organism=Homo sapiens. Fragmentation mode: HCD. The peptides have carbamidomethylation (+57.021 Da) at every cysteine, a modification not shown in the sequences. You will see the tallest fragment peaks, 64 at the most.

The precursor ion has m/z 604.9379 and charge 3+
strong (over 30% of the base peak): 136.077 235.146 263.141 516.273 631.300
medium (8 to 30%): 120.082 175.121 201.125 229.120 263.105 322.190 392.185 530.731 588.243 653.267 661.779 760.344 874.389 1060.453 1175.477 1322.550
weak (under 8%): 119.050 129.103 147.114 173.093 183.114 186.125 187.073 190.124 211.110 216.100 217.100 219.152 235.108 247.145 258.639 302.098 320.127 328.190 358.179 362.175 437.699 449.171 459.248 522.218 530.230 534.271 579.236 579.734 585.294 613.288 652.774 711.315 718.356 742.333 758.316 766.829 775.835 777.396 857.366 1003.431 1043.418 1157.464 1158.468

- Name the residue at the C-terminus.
  Arginine (R)

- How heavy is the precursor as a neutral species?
  Applying (m/z − 1.00728) × 3 yields 1811.792 Da.

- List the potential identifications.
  {"YVEVFDGENEN[Deamidated]GHFR": "99%"}

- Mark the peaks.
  [(120.082, "imm F"), (136.077, "imm Y"), (175.121, "y1"), (187.073, "internal GE"), (201.125, "internal VE-CO"), (211.110, "internal VE-H2O"), (219.152, "internal VF-CO"), (229.120, "internal VE"), (235.108, "internal FD-CO"), (235.146, "a2"), (247.145, "internal VF"), (258.639, "y4 2+"), (263.105, "internal FD"), (263.141, "b2"), (320.127, "internal FDG"), (322.190, "y2"), (328.190, "internal VEV"), (362.175, "internal VFD"), (392.185, "b3"), (437.699, "y7 2+"), (449.171, "internal FDGE"), (459.248, "y3"), (516.273, "y4"), (522.218, "y9-NH3 2+"), (530.731, "y9 2+"), (579.236, "y10-H2O 2+"), (579.734, "y10-NH3 2+"), (588.243, "y10 2+"), (631.300, "y5"), (652.774, "y11-H2O 2+"), (653.267, "y11-NH3 2+"), (661.779, "y11 2+"), (711.315, "y12 2+"), (742.333, "y6-H2O"), (760.344, "y6"), (766.829, "y13-H2O 2+"), (775.835, "y13 2+"), (857.366, "y7-NH3"), (874.389, "y7"), (1003.431, "y8"), (1043.418, "y9-NH3"), (1060.453, "y9"), (1157.464, "y10-H2O"), (1158.468, "y10-H2O 13C"), (1175.477, "y10"), (1322.550, "y11")]

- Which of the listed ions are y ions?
  y1, y2, y3, y4, y5, y6, y7, y8, y9, y10, y11, y12 and y13.

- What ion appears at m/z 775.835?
  The ion y13 2+ gives the peak at m/z 775.835; it corresponds to the last 13 residues (EVFDGENENGHFR), charge 2+.